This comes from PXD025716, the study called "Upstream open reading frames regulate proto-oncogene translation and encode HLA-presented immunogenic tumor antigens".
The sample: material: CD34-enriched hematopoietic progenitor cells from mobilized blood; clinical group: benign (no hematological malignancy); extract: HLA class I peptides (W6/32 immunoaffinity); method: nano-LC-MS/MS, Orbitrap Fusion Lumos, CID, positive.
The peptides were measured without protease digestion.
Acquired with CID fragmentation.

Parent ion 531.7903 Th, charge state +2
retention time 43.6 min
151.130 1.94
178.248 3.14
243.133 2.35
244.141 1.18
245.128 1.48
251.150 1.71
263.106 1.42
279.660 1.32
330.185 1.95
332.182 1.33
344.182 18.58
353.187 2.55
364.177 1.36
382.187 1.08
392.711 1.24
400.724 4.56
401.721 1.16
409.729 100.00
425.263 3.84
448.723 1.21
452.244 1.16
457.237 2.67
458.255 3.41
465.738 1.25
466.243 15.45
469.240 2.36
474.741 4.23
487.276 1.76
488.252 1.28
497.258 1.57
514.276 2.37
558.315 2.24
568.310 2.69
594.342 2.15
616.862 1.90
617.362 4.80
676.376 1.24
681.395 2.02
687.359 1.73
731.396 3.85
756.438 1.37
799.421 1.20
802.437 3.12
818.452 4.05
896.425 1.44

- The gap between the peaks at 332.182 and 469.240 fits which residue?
  The spacing comes out at 137.058. That corresponds to histidine (H), residue mass 137.059.

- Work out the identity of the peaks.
  y3 at 332.18; y4 at 469.24; y5 at 568.31; y6 at 681.40; y7 at 818.45; y7²⁺ at 409.73; y8²⁺ at 458.26; b2 at 245.13; b3 at 382.19; b5 at 594.34; b6 at 731.40; b7 at 802.44; b7²⁺ at 401.72; b8²⁺ at 466.24; y2-H2O at 243.13; y7-H2O²⁺ at 400.72; b3-H2O at 364.18; b8-H2O²⁺ at 457.24; int(HL) at 251.15; int(HLVH) at 487.28

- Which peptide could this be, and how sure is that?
  FPHLVHAEL
Conf.: 0.99

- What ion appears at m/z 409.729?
  mz=409.729; ion=y7²⁺; description=the last 7 residues (HLVHAEL), charge 2+

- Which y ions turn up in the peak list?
  y3, y4, y5, y6, y7 and y8.